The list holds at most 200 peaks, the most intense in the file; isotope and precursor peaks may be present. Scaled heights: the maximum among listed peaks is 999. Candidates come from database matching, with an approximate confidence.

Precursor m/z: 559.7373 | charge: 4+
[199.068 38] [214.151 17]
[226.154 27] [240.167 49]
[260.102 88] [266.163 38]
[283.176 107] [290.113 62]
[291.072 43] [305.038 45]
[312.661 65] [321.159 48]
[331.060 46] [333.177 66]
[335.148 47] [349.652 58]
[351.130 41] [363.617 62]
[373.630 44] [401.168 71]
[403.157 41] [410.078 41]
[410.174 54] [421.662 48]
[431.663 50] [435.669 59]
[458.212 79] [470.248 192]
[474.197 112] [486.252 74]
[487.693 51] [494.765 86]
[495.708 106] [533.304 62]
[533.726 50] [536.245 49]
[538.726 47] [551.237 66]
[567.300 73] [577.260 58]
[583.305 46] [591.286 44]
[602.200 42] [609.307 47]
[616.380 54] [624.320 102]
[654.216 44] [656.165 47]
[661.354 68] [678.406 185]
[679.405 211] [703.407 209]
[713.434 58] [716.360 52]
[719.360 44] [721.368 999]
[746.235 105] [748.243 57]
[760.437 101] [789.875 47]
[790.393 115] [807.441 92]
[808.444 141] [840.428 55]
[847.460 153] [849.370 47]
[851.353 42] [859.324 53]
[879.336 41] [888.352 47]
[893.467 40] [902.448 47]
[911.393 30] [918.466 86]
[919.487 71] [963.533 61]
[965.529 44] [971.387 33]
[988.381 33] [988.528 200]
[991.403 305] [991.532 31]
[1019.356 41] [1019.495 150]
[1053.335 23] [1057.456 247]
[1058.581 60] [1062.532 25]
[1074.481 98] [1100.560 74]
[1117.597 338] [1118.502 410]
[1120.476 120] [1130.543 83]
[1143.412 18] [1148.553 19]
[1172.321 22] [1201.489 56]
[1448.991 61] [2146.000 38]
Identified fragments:
470.248	y4
567.300	y5 +P
624.320	y6 +G
312.661	y6^2+
721.368	y7 +P
988.528	y10 +PGI
494.765	y10^2+
1148.553	y11 +C[Carbamidomethyl]
486.252	y10-NH3^2+
1130.543	y11-H2O
Best hit: AC[Carbamidomethyl]C[Carbamidomethyl]C[Carbamidomethyl]TFC[Carbamidomethyl]KC[Carbamidomethyl]PGIPGPHGTR (confidence 90%)
Elemental formula: C90H142N30O27S5
Theoretical neutral mass: 2234.9264 Da
Matched intensity: 22%
From protein: Collagen alpha-5(VI) chain (Col6a5, A6H584)
Protein positions: 1417-1435
Neutral mass: 2234.920 Da
Order taken from the database: A1-K8, P10-I12, H16-R19

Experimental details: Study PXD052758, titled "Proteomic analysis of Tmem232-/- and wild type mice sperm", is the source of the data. The sample material stems from Mus musculus. The sample: material: sperm from caudal epididymis; time: 8 weeks old; multiplexed genotypes: Tmem232 knockout and wild type. Protease: trypsin. Instrument of acquisition: timsTOF Pro. Processing: isotope clusters collapsed and converted to charge 1; other peaks left as measured.